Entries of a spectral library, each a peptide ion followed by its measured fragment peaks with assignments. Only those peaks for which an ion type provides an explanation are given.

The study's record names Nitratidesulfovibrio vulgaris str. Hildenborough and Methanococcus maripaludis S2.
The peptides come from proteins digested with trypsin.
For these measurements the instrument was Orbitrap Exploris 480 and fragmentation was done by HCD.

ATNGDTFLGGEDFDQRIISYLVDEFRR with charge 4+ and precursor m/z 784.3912
• 102.056,40 "immonium E"
• 120.081,175 "immonium F"
• 136.076,96 "immonium Y"
• 145.098,224 "a2"
• 155.083,76 "b2-18"
• 172.072,132 "int. NG"
• 173.092,178 "b2"
• 175.120,148 "y1"
• 216.100,68 "int. TN"
• 221.131,59 "int. TF-28"
• 239.650,62 "y3^2+"
• 249.125,51 "int. TF"
• 269.127,67 "b3-18"
• 274.104,42 "int. GDT"
• 287.101,83 "int. NGD"
• 304.171,207 "y4^2+"
• 344.158,44 "b4"
• 388.147,79 "int. TNGD"
• 441.177,48 "b5-18"
• 442.166,42 "b5-17"
• 459.185,89 "b5"
• 543.213,41 "b6-17"
• 565.654,190 "y13^3+"
• 653.018,153 "y15^3+"
• 691.363,57 "y16^3+"
• 753.385,227 "y18^3+"
• 772.391,1000 "y19^3+"
• 804.409,67 "y6-17"
• 810.089,717 "y20^3+"
• 847.970,162 "y13^2+"
• 859.116,505 "y21^3+"
• 892.795,355 "y22^3+"
• 893.124,751 "y22^3+ isotope"
• 931.141,122 "y23^3+"
• 950.143,306 "y24^3+"
• 950.475,747 "y24^3+ isotope"
• 979.024,53 "y15^2+"
• 979.521,83 "y15^2+ isotope"
• 988.159,249 "y25^3+"
• 988.490,546 "y25^3+ isotope"
• 1080.541,42 "y8-17"
• 1129.574,51 "y18^2+"
• 1149.585,129 "y19-17^2+"
• 1158.072,98 "y19^2+"
• 1214.623,46 "y20^2+"
• 1215.131,81 "y20^2+ isotope"
Probability correct: 99%

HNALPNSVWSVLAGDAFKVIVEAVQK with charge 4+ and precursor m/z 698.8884
• 110.072,112 "immonium H"
• 129.103,181 "y1-18"
• 147.113,103 "y1"
• 159.092,1000 "immonium W"
• 159.113,89 "int. SV-28"
• 185.130,40 "int. AL"
• 185.166,52 "int. VL-28"
• 187.109,73 "int. SV"
• 212.105,68 "int. PN"
• 213.161,50 "int. VL"
• 244.095,36 "int. AGD"
• 246.125,37 "int. WS-28"
• 252.110,83 "b2"
• 256.110,118 "int. WS-18"
• 257.162,101 "y2-18"
• 258.145,172 "y2-17"
• 267.147,53 "b5^2+"
• 274.120,114 "int. WS"
• 275.172,217 "y2"
• 281.125,154 "int. PNS-18"
• 299.137,43 "int. PNS"
• 300.194,66 "int. SVL"
• 323.148,123 "b3"
• 324.169,62 "b6^2+"
• 355.177,190 "int. SVW-18"
• 358.679,471 "b7-18^2+"
• 367.684,342 "b7^2+"
• 371.231,46 "int. SVLA"
• 373.191,72 "int. SVW"
• 374.243,102 "y3"
• 408.214,215 "b8-18^2+"
• 417.220,135 "b8^2+"
• 428.217,37 "int. EAVQ"
• 436.232,847 "b4"
• 445.280,168 "y4"
• 510.259,210 "b9^2+"
• 544.769,112 "b10-18^2+"
• 553.775,84 "b10^2+"
• 574.321,156 "y5"
• 594.303,166 "b11-18^2+"
• 616.380,78 "y11^2+"
• 647.330,269 "b6"
• 673.391,353 "y6"
• 702.401,500 "y13^2+"
• 716.350,628 "b7-18"
• 734.361,669 "b7"
• 737.920,744 "y14^2+"
• 786.477,290 "y7"
• 794.462,1000 "y15^2+"
• 805.439,71 "a8"
• 815.419,265 "b8-18"
• 833.430,869 "b8"
• 843.997,441 "y16^2+"
• 878.502,37 "y17-18^2+"
• 885.544,246 "y8"
• 887.516,897 "y17^2+"
• 971.556,57 "y18-18^2+"
• 972.047,90 "y18-17^2+"
• 980.554,888 "y18^2+"
• 1004.029,66 "b19^2+"
• 1013.640,169 "y9"
• 1019.520,60 "b9"
• 1088.533,212 "b10-18"
• 1106.538,56 "b10"
• 1160.715,85 "y10"
• 1174.624,37 "b22^2+"
• 1205.616,58 "b11"
• 1329.740,39 "y12-17"
• 1403.797,132 "y13"
• 1474.830,118 "y14"
Probability correct: 99%